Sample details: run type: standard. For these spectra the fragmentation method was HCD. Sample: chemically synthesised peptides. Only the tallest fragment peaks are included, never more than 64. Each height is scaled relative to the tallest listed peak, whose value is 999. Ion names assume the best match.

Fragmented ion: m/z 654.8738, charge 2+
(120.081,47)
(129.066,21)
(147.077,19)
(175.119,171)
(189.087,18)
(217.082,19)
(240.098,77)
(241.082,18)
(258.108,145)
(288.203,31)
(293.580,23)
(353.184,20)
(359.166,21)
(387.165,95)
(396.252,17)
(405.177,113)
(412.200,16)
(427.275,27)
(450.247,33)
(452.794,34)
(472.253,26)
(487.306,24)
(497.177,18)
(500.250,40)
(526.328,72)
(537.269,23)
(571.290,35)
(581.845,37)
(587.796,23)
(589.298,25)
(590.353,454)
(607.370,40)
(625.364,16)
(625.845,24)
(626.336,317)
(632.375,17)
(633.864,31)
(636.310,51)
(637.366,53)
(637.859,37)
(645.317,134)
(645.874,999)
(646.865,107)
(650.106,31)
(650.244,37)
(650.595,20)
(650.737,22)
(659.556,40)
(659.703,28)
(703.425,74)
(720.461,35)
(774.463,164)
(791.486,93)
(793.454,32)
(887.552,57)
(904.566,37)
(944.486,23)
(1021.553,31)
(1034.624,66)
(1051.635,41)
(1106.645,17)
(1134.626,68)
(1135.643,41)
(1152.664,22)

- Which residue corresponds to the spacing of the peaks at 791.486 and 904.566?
  gap=113.080; residue=leucine or isoleucine (L/I); residue mass=113.084

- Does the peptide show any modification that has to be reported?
  Nope.

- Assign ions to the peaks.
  {"120.08": "Imm-F", "175.12": "y1", "240.10": "b2-H2O", "241.08": "b2-NH3", "258.11": "b2", "288.20": "y2", "387.17": "b3-H2O", "396.25": "y6(2+)", "405.18": "b3", "427.28": "y3-NH3", "452.79": "y7(2+)", "500.25": "b4-H2O", "526.33": "y8(2+)", "571.29": "b5-H2O", "581.85": "y9-NH3(2+)", "589.30": "b5", "590.35": "y9(2+)", "607.37": "y4", "645.87": "p-H2O(2+)", "703.43": "y5-NH3", "720.46": "y5", "774.46": "y6-NH3", "791.49": "y6", "887.55": "y7-NH3", "904.57": "y7", "1021.55": "b8", "1034.62": "y8-NH3", "1051.64": "y8", "1134.63": "b9"}

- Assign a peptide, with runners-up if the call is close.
  EQFIALYRLR
Estimated confidence: very high

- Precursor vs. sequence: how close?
  The error is -1.5 ppm, given a calculated m/z of 654.8748.

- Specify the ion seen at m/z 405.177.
  That's b3 at m/z 405.177, in other words the first 3 residues (EQF), charge 1+.